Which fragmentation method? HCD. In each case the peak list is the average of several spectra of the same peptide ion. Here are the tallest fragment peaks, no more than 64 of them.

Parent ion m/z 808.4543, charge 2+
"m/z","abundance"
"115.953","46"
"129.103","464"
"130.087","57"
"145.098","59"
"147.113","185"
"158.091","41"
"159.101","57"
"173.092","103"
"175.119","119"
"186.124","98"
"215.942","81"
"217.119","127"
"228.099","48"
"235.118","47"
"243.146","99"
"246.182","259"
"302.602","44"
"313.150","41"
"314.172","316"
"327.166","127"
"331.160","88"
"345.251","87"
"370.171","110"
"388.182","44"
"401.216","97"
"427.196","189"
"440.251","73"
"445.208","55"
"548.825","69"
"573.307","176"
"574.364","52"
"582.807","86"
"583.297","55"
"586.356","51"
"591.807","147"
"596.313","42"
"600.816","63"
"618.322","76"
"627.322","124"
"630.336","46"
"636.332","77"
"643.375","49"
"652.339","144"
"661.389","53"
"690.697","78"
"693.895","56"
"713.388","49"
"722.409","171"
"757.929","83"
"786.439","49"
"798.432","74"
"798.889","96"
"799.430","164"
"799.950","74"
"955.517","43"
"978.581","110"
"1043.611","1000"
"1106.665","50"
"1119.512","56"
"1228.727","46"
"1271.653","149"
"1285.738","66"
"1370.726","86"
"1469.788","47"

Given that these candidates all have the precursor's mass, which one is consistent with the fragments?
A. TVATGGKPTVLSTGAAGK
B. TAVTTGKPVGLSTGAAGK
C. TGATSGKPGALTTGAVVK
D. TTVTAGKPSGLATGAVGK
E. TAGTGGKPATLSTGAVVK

E

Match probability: 0.99
Peak annotations:
129.103 → y1-H2O
130.087 → y1-NH3
145.098 → a2
147.113 → y1
173.092 → b2
186.124 → int GK
243.146 → int GGK
246.182 → y2
313.150 → b4-H2O
331.160 → b4
345.251 → y3
370.171 → b5-H2O
388.182 → b5
427.196 → b6-H2O
445.208 → b6
573.307 → b7
574.364 → y6
586.356 → y12(2+)
591.807 → b14-H2O(2+)
600.816 → b14(2+)
627.322 → b15-H2O(2+)
636.332 → b15(2+)
643.375 → y14(2+)
652.339 → b8-H2O
661.389 → y7
693.895 → y15(2+)
722.409 → y16(2+)
757.929 → y17(2+)
799.950 → precursor-NH3(2+)
955.517 → b11
1043.611 → y11
1228.727 → y13
1271.653 → b15
1285.738 → y14
1370.726 → b16
1469.788 → b17